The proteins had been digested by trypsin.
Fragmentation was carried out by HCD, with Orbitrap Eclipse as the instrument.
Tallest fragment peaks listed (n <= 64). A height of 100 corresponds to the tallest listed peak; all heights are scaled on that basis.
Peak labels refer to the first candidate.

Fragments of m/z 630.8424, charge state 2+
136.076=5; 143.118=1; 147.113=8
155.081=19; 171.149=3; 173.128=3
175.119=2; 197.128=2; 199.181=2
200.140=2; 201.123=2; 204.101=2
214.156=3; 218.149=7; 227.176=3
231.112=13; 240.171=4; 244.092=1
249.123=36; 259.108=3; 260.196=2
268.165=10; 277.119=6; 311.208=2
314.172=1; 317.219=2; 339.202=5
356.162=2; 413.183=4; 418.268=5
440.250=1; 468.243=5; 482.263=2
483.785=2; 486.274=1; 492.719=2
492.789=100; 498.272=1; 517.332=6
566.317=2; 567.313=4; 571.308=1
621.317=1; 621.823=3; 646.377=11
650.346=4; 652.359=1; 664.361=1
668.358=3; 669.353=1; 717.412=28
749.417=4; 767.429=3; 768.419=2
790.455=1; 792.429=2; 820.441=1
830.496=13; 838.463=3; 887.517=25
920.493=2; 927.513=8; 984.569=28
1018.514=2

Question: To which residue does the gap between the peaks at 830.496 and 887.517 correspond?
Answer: Here the gap is 57.021, a match for glycine (G) with its residue mass of 57.021.

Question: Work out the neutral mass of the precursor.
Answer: 1259.670 Da. Working: subtract the proton mass 1.00728 from the m/z, then multiply by 2.

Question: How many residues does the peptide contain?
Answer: A total of 12 residues.

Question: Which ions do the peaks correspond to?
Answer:
147.11: y1
155.08: internal PG
200.14: y2-H2O
201.12: y2-NH3
218.15: y2
249.12: a2
259.11: b2-H2O
268.17: internal PGL
277.12: b2
314.17: internal LAE
317.22: y3
339.20: internal PGLA
356.16: b3-H2O
413.18: b4-H2O
418.27: y4
468.24: internal PGLAE
483.79: y10-H2O²⁺
492.79: y10²⁺
517.33: y5
566.32: y11²⁺
567.31: internal PGLAEV
646.38: y6
717.41: y7
830.50: y8
887.52: y9
984.57: y10

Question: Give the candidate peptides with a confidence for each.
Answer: EFPGLAEVTVAK
Confidence: 99%

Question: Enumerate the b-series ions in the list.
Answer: b2.

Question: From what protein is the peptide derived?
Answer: Thioredoxin domain-containing protein 5 (Txndc5, A0A8C2N4D5), residues 352 to 363 (other genes whose proteins hold it: 1).

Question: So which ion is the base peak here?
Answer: You are looking at y10²⁺ at m/z 492.789, which corresponds to the last 10 residues (PGLAEVTVAK), charge 2+.

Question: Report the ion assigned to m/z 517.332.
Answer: That's y5 at m/z 517.332, in other words the last 5 residues (VTVAK), charge 1+.